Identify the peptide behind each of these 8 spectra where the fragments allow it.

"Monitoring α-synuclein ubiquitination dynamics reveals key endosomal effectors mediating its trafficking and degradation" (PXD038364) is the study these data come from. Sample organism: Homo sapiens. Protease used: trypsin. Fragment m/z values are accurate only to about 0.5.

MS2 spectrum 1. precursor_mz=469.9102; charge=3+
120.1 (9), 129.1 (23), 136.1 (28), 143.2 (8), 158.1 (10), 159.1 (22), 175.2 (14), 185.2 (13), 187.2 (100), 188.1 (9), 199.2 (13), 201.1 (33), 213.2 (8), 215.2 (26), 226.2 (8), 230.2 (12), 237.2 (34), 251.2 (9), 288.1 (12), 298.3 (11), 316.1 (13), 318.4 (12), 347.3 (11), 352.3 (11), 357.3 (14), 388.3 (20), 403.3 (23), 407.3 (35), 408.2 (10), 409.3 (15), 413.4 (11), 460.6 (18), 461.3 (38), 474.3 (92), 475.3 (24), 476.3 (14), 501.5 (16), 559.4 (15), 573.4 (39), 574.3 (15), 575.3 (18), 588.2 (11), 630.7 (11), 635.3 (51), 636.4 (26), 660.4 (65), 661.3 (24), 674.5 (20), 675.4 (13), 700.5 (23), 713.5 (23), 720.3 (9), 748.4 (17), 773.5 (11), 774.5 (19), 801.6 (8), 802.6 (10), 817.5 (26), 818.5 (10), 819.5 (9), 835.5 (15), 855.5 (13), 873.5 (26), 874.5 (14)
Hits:
#1 HIGVC[+125.0477]ISVANNR - possible, 45%
#2 HLGVC[+125.0477]ISVANNR - possible, 45%
Mass alone cannot separate the I and L versions.
Fragment assignments under the best match:
175.2,y1+
251.2,b2+
318.4,b5++
403.3,y3+
407.3,b4+
408.2,b4+ isotope
474.3,y4+
475.3,y4+ isotope
501.5,y8++
573.4,y5+
574.3,y5+ isotope
635.3,b5+
636.4,b5+ isotope
660.4,y6+
661.3,y6+ isotope
748.4,b6+
773.5,y7+
817.5,b7-H2O+
818.5,b7-H2O+ isotope
835.5,b7+

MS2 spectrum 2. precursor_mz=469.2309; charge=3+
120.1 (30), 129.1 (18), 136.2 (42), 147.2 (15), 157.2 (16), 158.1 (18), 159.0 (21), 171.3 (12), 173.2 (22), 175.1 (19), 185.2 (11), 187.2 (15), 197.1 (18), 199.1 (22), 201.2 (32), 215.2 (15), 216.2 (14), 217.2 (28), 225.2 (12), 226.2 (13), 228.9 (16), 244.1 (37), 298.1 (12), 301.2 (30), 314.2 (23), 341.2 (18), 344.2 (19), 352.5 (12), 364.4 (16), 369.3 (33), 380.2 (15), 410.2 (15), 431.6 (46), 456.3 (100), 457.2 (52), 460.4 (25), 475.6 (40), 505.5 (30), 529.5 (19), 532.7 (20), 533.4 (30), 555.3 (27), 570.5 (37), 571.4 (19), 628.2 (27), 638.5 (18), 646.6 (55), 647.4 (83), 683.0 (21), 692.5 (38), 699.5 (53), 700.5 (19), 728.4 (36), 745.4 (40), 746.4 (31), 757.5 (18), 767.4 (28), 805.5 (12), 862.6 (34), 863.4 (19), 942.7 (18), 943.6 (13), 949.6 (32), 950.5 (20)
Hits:
#1 LC[+125.0477]DSYEIRPGK - probable, 90%
Fragment assignments:
136.2,immonium Y
147.2,y1+
187.2,y2-NH3+
301.2,y3+
314.2,a2+
431.6,y10+++ or y7++
475.6,y8++ or b7++
570.5,y5+
699.5,y6+
700.5,y6+ isotope
862.6,y7+
863.4,y7+ isotope
949.6,y8+
950.5,y8+ isotope

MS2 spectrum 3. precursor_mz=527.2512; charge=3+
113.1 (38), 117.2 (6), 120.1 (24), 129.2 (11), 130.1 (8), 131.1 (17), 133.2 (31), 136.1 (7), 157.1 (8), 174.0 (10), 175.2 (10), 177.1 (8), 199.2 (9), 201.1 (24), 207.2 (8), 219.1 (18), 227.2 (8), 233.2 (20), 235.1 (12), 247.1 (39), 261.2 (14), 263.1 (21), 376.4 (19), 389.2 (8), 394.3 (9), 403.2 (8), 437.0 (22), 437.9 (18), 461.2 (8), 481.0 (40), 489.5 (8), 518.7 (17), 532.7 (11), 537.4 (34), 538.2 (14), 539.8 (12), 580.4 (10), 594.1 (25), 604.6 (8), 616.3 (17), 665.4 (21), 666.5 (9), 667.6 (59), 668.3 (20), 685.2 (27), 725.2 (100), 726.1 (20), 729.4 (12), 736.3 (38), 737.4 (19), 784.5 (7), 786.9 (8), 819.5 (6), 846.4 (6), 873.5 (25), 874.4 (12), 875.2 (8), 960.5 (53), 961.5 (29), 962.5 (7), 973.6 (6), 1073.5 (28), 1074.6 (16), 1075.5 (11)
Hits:
#1 MDFILSHAVYC[+125.0477]R - probable, 90%
Fragment assignments:
120.1,immonium F
136.1,immonium Y
175.2,y1+
219.1,a2+
247.1,b2+
394.3,b3+
403.2,y2+
481.0,y7++
537.4,y8++
580.4,b10-H2O++
594.1,y9++
665.4,y4+
666.5,y4+ isotope
667.6,y10++
725.2,y11++
736.3,y5+
737.4,y5+ isotope
873.5,y6+
874.4,y6+ isotope
960.5,y7+
961.5,y7+ isotope
1073.5,y8+
1074.6,y8+ isotope

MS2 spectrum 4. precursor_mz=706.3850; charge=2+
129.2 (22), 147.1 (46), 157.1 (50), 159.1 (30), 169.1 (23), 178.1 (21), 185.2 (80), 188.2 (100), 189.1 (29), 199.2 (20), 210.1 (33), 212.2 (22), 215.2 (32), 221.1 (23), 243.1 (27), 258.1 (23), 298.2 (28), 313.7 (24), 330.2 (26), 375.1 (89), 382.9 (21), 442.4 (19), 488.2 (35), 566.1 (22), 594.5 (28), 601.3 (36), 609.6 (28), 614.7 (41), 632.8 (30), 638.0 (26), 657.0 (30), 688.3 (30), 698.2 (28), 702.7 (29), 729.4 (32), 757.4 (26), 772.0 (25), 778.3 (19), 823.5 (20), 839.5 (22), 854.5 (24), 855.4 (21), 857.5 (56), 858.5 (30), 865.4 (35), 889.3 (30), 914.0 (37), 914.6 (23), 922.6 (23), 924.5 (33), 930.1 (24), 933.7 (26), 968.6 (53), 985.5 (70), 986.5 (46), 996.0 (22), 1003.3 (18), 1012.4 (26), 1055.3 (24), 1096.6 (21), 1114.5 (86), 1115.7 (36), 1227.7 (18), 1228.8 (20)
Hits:
#1 LALEQQQLIC[+125.0477]K - probable, 90%
Fragment assignments:
147.1,y1+
157.1,a2+
185.2,b2+
298.2,b3+
375.1,y2+
488.2,y3+
601.3,y4+
729.4,y5+
857.5,y6+
858.5,y6+ isotope
924.5,b8+
985.5,y7+
986.5,y7+ isotope
1114.5,y8+
1115.7,y8+ isotope
1227.7,y9+

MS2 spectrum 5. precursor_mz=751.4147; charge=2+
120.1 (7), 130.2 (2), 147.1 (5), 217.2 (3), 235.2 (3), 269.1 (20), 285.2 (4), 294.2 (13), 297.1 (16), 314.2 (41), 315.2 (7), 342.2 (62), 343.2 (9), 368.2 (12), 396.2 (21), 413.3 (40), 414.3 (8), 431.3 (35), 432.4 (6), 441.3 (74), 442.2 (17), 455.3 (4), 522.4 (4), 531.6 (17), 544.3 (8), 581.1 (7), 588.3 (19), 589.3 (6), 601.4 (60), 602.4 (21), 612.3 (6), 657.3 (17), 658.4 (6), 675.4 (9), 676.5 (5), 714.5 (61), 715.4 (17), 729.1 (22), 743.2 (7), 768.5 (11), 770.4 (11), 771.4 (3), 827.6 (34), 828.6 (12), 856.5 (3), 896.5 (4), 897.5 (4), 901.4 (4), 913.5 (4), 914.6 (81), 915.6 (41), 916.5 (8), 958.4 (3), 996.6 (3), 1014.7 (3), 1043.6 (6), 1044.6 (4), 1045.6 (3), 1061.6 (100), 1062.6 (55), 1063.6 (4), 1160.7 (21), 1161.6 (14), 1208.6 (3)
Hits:
#1 C[+125.0477]LVFSLIGLHFK - probable, 90%
Fragment assignments:
120.1,immonium F
130.2,y1-NH3+
147.1,y1+
294.2,y2+
314.2,a2+
342.2,b2+
413.3,a3+
431.3,y3+
432.4,y3+ isotope
441.3,b3+
442.2,b3+ isotope
522.4,y9-H2O++
531.6,y9++
544.3,y4+
581.1,y10++
588.3,b4+
589.3,b4+ isotope
601.4,y5+
602.4,y5+ isotope
657.3,b5-H2O+
658.4,b5-H2O+ isotope
675.4,b5+
676.5,b5+ isotope
714.5,y6+
715.4,y6+ isotope
770.4,b6-H2O+
827.6,y7+
828.6,y7+ isotope
896.5,y8-H2O+
901.4,b7+
914.6,y8+
915.6,y8+ isotope
958.4,b8+
1061.6,y9+
1062.6,y9+ isotope
1160.7,y10+
1161.6,y10+ isotope
1208.6,b10+

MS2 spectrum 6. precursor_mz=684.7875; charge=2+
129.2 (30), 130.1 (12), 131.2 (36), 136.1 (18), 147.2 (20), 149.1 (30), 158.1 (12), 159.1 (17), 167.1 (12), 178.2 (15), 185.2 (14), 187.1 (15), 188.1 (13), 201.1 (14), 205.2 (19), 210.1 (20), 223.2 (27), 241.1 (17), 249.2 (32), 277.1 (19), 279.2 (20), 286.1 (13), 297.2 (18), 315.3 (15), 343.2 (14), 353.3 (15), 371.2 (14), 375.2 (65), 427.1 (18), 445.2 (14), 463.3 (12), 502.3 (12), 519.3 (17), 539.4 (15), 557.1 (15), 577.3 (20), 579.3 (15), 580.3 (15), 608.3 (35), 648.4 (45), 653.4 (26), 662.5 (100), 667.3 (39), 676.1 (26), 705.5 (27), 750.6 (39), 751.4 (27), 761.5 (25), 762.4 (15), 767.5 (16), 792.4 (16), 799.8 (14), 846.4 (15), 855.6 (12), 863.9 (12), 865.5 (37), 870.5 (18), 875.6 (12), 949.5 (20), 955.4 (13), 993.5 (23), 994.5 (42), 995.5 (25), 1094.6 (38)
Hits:
#1 C[+125.0477]GGAGHIASDC[+125.0477]K - probable, 90%
Fragment assignments:
129.2,y1-H2O+
147.2,y1+
201.1,a1+
286.1,b2+
343.2,b3+
375.2,y2+
577.3,y4+
608.3,b6+
648.4,y5+
676.1,precursor-H2O++
761.5,y6+
762.4,y6+ isotope
792.4,b8+
955.4,y8+
994.5,b10+
995.5,b10+ isotope

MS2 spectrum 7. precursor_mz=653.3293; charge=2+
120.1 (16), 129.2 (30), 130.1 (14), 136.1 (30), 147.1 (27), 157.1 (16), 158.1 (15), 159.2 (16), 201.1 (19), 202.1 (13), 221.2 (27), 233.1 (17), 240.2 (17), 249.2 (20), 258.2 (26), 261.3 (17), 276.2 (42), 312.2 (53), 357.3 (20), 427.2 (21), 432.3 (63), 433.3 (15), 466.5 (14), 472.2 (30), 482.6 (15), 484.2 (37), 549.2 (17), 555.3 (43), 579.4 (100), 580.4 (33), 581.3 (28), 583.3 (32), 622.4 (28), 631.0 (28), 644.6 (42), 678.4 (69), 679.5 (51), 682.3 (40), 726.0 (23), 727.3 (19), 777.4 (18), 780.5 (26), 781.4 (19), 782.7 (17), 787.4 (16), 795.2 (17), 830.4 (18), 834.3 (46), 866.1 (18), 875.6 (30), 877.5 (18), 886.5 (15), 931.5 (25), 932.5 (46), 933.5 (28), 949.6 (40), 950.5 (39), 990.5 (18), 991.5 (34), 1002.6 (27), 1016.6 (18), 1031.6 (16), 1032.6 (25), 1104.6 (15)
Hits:
#1 C[+125.0477]KDGVVFGVEK - probable, 90%
Fragment assignments:
120.1,immonium F
129.2,y1-H2O+
147.1,y1+
201.1,a1+
258.2,y2-H2O+
276.2,y2+
357.3,b2+ or y3-H2O+
432.3,y4+
433.3,y4+ isotope
466.5,b8++ or y9-H2O++
472.2,b3+
579.4,y5+
580.4,y5+ isotope
644.6,precursor-H2O++
678.4,y6+
777.4,y7+
834.3,y8+
931.5,b8+
949.6,y9+
1002.6,a9+

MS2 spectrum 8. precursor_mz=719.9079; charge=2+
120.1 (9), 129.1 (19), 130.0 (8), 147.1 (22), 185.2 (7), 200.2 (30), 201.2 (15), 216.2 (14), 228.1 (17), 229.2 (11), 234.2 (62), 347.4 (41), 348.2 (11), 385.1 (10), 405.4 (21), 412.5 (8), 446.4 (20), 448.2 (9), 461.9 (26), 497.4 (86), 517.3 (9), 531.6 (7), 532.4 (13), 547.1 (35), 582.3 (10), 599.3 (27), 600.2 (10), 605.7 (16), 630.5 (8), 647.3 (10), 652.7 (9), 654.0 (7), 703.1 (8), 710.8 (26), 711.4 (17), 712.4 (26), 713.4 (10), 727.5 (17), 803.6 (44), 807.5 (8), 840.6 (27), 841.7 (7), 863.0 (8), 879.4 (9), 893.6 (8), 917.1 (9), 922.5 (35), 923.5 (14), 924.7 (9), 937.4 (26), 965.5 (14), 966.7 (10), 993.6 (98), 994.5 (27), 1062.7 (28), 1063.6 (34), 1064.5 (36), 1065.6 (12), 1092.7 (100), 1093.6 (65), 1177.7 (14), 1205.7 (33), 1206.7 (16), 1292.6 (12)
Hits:
#1 C[+125.0477]RVDLPLAVLSK - probable, 90%
Fragment assignments:
129.1,y1-H2O+
147.1,y1+
216.2,y2-H2O+
234.2,y2+
347.4,y3+
385.1,b2+
405.4,b6++
446.4,y4+
461.9,b7++
497.4,b8++
517.3,y5+
547.1,b9++
582.3,b4-NH3+
599.3,b4+
600.2,b4+ isotope
630.5,y6+
710.8,precursor-H2O++
712.4,b5+
713.4,b5+ isotope
727.5,y7+
840.6,y8+
841.7,y8+ isotope
922.5,b7+
923.5,b7+ isotope
993.6,b8+
994.5,b8+ isotope
1092.7,b9+
1093.6,b9+ isotope
1205.7,b10+
1206.7,b10+ isotope
1292.6,b11+